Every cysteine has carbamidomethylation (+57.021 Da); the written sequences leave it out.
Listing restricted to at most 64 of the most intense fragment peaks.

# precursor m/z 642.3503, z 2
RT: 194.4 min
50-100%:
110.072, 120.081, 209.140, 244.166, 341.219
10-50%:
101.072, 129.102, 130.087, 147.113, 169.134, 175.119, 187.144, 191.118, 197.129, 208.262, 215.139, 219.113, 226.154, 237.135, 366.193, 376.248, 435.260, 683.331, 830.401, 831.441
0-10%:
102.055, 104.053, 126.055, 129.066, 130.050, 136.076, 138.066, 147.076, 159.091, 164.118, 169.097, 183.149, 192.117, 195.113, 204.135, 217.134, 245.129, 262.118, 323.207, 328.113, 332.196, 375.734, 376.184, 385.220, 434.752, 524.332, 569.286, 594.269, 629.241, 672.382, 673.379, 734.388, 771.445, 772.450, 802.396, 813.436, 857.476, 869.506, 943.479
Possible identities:
1. HVFGQNFIPPK: 99%
Matched intensity: 62% | Backbone bonds with an ion: 7 of 10 | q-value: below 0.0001 | Observed mass: 1282.686 Da | Order taken from the database: H1-V2, F3-Q5
Assignments:
m/z 147.113: y1
m/z 244.166: y2
m/z 341.219: y3
m/z 237.135: b2
m/z 569.286: b5
m/z 683.331: b6
m/z 830.401: b7
m/z 943.479: b8
m/z 129.102: y1-18
m/z 130.087: y1-17
m/z 226.154: y2-18
m/z 323.207: y3-18
m/z 366.193: b3-18
m/z 209.140: a2
m/z 802.396: a7
m/z 195.113: int(PP)
m/z 262.118: int(NF)
m/z 101.072: immonium Q
m/z 110.072: immonium H
m/z 120.081: immonium F

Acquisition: Source organism: Felis catus. Conditions of this sample: material: brain tissue; health: healthy. For digestion, trypsin was used. Spectra were acquired by HCD fragmentation; the instrument was Q Exactive HF.